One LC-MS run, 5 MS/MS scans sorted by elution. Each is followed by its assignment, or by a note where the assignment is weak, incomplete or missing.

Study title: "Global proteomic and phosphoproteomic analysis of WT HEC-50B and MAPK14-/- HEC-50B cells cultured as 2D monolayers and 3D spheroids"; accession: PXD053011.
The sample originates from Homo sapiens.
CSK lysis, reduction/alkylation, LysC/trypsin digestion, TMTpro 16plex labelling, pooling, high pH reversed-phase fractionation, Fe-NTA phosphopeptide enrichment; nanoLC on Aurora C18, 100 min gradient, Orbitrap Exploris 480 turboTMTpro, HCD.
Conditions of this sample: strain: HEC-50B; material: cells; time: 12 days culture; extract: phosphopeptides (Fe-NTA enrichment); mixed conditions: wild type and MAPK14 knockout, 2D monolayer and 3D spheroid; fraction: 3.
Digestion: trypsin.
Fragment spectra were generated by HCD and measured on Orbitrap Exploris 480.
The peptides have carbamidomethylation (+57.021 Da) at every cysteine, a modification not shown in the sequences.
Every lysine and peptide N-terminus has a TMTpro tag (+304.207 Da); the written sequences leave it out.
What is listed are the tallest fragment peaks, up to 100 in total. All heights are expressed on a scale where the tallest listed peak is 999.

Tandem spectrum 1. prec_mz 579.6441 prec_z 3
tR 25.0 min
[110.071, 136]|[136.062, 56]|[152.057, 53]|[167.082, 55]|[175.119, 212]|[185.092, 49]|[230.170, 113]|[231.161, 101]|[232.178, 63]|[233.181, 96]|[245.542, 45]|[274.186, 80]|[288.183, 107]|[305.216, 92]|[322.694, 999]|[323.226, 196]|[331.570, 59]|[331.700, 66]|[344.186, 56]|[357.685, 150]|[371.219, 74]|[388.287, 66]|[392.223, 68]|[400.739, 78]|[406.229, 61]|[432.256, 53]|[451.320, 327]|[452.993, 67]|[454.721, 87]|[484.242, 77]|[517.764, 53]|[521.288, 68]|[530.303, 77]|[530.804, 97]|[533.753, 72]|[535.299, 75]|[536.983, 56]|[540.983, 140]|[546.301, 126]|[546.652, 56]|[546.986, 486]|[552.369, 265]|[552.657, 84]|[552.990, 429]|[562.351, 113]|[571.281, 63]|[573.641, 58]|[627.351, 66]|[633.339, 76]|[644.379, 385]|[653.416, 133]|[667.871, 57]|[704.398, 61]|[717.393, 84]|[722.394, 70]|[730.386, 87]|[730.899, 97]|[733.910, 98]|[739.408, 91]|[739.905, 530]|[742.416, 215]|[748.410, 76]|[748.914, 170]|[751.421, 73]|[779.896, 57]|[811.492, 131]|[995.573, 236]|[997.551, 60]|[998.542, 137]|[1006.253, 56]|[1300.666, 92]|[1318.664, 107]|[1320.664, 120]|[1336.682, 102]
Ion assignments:
  451.32 y1 +K
  552.37 y2 +T
  653.42 y3 +T
  811.49 y5 +GT
  995.57 y7 +PS
  231.16 b1^2+ +R
  288.18 b2^2+ +N
  644.38 b3-H3PO4
  322.69 b3-H3PO4^2+
  371.22 b4-H3PO4^2+
  454.72 b5-H2O^2+
  533.75 b7-H2O^2+
  546.99 p-H3PO4^3+
  573.64 p-H2O^3+
  305.22 whole tag
Proposed peptides: {"RNS(ph)PSGTTTK": "near certain"}

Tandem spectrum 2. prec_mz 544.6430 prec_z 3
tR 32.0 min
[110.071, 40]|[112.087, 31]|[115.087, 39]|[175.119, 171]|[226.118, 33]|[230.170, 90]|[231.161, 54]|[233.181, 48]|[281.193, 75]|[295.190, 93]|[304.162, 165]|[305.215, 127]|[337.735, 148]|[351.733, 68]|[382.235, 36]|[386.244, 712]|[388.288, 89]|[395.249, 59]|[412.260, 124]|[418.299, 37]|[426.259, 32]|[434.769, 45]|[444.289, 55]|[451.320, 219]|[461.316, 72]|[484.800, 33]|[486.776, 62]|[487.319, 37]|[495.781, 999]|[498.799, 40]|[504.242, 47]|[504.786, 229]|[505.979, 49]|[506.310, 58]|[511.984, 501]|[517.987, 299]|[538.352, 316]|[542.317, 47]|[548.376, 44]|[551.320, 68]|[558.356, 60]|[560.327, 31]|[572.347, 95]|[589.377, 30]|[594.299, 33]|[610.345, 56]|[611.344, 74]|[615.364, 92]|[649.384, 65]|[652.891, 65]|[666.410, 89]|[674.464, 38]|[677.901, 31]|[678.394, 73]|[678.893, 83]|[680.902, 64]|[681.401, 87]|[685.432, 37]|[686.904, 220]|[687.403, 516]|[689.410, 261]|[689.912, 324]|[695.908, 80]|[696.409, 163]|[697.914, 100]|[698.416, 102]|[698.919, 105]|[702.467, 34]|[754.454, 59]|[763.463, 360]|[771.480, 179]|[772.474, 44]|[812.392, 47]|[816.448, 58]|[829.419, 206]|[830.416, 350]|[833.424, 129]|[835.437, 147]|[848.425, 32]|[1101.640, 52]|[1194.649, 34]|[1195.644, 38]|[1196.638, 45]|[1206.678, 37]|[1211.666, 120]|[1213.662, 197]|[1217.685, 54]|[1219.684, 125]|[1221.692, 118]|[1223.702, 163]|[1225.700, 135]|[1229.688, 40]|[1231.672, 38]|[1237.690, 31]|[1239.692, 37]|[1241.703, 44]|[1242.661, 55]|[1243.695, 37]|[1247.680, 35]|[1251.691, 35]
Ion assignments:
  451.32 y1 +K
  538.35 y2 +S
  666.41 y3 +Q
  763.46 y4 +P
  382.24 y4^2+
  461.32 b1 +R
  231.16 b1^2+
  589.38 b2 +Q
  295.19 b2^2+
  351.73 b3^2+ +L
  649.38 y3-NH3
  572.35 b2-NH3
  685.43 b3-NH3
  771.48 b4-H3PO4
  386.24 b4-H3PO4^2+
  434.77 b5-H3PO4^2+
  498.80 b6-H3PO4^2+
  542.32 b7-H3PO4^2+
  674.46 a3
  511.98 p-H3PO4^3+
  112.09 imm(R-NH3)
  305.22 whole tag
Proposed peptides: {"RQLS(ph)PQSK": "near certain"}

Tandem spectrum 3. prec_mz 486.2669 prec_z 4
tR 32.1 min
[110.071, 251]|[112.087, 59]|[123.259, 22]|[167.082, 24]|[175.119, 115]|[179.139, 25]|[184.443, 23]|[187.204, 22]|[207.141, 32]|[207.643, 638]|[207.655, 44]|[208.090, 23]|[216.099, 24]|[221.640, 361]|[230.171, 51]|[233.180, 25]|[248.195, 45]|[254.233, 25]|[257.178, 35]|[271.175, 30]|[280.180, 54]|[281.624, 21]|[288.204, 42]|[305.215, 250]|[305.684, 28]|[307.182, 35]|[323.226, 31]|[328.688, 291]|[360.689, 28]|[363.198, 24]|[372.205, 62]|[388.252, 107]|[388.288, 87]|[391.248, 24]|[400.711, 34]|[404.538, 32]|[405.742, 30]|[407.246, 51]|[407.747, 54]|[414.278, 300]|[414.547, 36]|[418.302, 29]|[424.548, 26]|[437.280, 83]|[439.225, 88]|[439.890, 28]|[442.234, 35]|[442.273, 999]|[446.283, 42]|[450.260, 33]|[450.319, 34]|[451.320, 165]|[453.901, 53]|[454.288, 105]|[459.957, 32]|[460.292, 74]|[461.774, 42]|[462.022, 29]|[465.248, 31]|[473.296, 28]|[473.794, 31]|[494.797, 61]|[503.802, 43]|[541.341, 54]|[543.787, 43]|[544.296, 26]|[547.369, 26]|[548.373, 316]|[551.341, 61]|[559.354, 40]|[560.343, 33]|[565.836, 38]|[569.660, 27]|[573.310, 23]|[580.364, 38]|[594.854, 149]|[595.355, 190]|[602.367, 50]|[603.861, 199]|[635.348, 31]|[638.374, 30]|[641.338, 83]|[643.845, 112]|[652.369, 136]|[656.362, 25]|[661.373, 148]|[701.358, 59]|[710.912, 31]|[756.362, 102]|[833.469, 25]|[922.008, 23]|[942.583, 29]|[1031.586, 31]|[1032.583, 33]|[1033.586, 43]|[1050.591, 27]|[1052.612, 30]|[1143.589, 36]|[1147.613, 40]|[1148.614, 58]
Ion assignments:
  451.32 y1 +K
  548.37 y2 +P
  543.79 y6^2+
  643.85 y8^2+ +SL
  701.36 y9^2+ +D
  442.27 b1 +H
  221.64 b1^2+
  541.34 b2 +V
  271.18 b2^2+
  656.36 b3 +D
  328.69 b3^2+
  372.21 b4^2+ +S
  494.80 y6-H3PO4^2+
  551.34 y7-H3PO4^2+
  594.85 y8-H3PO4^2+
  652.37 y9-H3PO4^2+
  363.20 b4-H2O^2+
  414.28 a1
  461.77 p-H3PO4^4+
  216.10 internal SQ
  110.07 imm(H)
  112.09 imm(R-NH3)
  305.22 whole tag
  462.02 p-H3PO4^4+ isotope
  595.36 y8-H3PO4^2+ isotope
Proposed peptides: {"HVDSLSQRS(ph)PK": "toss-up", "HVDSLS(ph)QRSPK": "long shot", "HVDS(ph)LSQRSPK": "long shot"}
These differ only in where the modification sits.

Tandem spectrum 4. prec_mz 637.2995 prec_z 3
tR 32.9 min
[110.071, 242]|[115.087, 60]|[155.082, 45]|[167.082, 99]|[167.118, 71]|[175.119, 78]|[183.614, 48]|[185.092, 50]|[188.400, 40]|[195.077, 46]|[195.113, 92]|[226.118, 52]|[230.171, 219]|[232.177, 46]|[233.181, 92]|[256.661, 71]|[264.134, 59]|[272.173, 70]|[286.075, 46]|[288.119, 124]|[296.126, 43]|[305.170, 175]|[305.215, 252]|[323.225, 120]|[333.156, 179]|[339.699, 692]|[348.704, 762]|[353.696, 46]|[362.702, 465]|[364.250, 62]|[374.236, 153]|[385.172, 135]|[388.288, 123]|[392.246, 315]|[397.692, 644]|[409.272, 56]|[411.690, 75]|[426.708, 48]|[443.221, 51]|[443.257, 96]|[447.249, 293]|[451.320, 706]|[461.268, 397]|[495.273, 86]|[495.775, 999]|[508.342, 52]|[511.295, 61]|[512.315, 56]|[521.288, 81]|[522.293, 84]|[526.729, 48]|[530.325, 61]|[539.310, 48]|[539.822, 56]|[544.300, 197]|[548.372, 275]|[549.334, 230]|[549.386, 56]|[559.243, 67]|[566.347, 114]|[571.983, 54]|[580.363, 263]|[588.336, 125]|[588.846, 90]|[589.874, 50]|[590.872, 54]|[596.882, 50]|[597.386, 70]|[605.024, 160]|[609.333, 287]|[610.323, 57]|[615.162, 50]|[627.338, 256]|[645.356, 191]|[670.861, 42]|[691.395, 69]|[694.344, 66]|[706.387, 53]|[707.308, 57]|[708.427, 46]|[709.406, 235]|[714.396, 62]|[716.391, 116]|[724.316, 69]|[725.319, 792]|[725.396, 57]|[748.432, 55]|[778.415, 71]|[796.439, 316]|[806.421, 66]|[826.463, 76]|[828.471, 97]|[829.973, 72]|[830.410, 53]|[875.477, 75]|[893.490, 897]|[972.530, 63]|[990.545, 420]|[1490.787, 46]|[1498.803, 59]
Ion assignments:
  451.32 y1 +K
  580.36 y2 +E
  709.41 y3 +E
  796.44 y4 +S
  893.49 y5 +P
  447.25 y5^2+
  990.55 y6 +P
  495.78 y6^2+
  544.30 y7^2+ +P
  392.25 b1 +S
  559.24 b2 +S(ph)
  691.40 y3-H2O
  875.48 y5-H2O
  972.53 y6-H2O
  627.34 y9-H3PO4^2+
  461.27 b2-H3PO4
  725.32 b4-H3PO4
  364.25 a1
  167.08 internal PS-H2O
  167.12 internal PP-CO
  185.09 internal PS
  195.11 internal PP
  305.22 whole tag
Proposed peptides: {"SS(ph)PS(ph)PPPSEEK": "very likely"}

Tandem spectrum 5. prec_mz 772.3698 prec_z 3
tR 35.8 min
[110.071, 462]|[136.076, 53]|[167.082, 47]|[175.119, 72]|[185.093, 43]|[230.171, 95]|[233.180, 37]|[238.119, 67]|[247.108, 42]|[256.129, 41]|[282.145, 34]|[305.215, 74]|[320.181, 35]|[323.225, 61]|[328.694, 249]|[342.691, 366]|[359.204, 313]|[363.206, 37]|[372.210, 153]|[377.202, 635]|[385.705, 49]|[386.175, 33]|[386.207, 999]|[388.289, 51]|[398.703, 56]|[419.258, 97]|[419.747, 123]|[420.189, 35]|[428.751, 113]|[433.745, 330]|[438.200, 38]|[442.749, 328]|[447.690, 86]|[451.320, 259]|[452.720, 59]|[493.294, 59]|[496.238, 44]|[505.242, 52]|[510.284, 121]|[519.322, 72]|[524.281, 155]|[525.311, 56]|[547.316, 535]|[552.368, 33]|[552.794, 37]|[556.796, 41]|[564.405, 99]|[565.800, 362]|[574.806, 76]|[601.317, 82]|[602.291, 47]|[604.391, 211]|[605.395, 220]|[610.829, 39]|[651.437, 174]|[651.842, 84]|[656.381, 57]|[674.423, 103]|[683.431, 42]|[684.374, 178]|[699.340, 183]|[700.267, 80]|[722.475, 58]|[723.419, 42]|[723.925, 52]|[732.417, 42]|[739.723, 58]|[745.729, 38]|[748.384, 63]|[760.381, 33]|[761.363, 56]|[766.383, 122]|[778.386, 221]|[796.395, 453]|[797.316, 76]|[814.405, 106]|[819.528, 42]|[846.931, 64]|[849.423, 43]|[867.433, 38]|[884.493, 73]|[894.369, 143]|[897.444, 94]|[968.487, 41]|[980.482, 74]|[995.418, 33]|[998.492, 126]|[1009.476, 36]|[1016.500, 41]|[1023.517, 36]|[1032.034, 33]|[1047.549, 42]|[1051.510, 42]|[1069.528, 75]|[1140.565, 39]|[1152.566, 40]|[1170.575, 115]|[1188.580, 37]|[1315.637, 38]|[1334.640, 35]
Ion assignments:
  175.12 y1 +R
  359.20 y3 +PS
  700.27 y6 +SSS(ph)
  797.32 y7 +P
  894.37 y8 +P
  447.69 y8^2+
  995.42 y9 +T
  419.26 b1 +N
  547.32 b2 +Q
  684.37 b3 +H
  342.69 b3^2+
  386.21 b4^2+ +S
  884.49 b5 +L
  442.75 b5^2+
  1047.55 b6 +Y
  524.28 b6^2+
  574.81 b7^2+ +T
  602.29 y6-H3PO4
  699.34 y7-H3PO4
  796.40 y8-H3PO4
  398.70 y8-H3PO4^2+
  897.44 y9-H3PO4
  998.49 y10-H3PO4
  1069.53 y11-H3PO4
  1170.58 y12-H3PO4
  377.20 b4-H2O^2+
  433.75 b5-H2O^2+
  565.80 b7-H2O^2+
  601.32 b8-H2O^2+
  651.84 b9-H2O^2+
  519.32 a2
  656.38 a3
  167.08 internal PS-H2O
  185.09 internal PS
  282.15 internal PPS
  110.07 imm(H)
  136.08 imm(Y)
  305.22 whole tag
Proposed peptides: {"NQHSLYTATTPPSSS(ph)PSR": "very likely", "NQHSLYTATTPPSS(ph)SPSR": "long shot", "NQHSLYTATTPPS(ph)SSPSR": "long shot"}
These differ only in where the modification sits.